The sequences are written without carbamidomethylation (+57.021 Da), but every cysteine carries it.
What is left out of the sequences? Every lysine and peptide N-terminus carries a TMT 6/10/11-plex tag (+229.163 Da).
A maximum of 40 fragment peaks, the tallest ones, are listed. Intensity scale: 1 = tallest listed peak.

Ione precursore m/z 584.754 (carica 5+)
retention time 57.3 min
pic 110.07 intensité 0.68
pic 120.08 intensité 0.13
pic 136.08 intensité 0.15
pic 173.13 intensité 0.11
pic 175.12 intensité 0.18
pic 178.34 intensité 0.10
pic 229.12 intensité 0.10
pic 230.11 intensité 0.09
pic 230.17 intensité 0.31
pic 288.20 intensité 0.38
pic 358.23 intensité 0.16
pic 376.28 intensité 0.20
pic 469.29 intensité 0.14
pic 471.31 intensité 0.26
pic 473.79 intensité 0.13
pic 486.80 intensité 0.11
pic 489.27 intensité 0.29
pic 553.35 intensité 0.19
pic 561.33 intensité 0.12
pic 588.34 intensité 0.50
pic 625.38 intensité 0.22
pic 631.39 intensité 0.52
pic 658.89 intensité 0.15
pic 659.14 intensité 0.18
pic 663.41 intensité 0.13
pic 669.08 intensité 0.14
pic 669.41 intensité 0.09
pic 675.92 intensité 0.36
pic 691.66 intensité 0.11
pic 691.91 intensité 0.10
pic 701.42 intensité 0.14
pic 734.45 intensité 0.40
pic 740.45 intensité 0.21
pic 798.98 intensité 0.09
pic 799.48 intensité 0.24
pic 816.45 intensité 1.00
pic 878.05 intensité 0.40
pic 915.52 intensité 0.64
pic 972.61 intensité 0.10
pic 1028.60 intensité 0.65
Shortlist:
1. QMVIDVLHPGKATVPKTEIR (99%)
Calculated mass: 2918.7348 Da; Backbone bonds with an ion: 12 of 19; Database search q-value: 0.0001; Neutral mass: 2918.734 Da
Ion assignments: 110.07 = imm. H; 175.12 = y1; 229.12 = internal ID; 230.17 = cleaved tag; 288.20 = y2; 358.23 = b1; 486.80 = y6^2; 489.27 = b2; 553.35 = y11^3; 588.34 = b3; 631.39 = y13^3; 669.08 = y14^3; 701.42 = b4; 740.45 = y16^3; 816.45 = b5; 878.05 = y12^2; 915.52 = b6; 972.61 = y6; 1028.60 = b7

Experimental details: Sample: Homo sapiens. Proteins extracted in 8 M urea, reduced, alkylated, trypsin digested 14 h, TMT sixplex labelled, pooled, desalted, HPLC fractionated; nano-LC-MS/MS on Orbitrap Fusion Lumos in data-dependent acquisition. The sample: material: cultured cells. Proteins were subjected to digestion with trypsin. Peptides were fragmented with HCD and the spectra were recorded on Orbitrap Fusion Lumos.